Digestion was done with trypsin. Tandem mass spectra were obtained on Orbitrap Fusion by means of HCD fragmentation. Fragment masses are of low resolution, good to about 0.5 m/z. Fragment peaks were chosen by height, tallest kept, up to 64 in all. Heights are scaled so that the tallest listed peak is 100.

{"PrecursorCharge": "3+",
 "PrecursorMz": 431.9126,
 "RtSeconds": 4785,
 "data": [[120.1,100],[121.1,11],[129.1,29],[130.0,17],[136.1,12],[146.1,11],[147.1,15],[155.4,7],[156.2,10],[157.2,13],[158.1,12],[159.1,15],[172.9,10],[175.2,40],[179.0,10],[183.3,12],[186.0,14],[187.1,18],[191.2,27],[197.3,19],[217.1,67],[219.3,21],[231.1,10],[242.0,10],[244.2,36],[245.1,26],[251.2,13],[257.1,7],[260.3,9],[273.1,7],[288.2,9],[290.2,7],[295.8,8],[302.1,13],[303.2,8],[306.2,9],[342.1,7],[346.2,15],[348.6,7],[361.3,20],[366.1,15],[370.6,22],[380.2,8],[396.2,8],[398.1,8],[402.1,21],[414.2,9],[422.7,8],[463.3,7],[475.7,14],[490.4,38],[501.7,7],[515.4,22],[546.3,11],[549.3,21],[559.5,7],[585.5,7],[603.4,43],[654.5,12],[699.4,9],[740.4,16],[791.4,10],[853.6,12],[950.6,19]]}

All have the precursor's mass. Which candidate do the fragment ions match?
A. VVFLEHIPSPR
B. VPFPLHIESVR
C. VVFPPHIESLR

The peptide is VPFPLHIESVR (B).

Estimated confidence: near certain
Annotated peaks: 120.1 imm F | 157.2 y1-H2O | 175.2 y1 | 197.3 b2 | 361.3 y3 | 490.4 y4 | 549.3 y9²⁺ | 585.5 y5-H2O | 603.4 y5 | 740.4 y6 | 853.6 y7 | 950.6 y8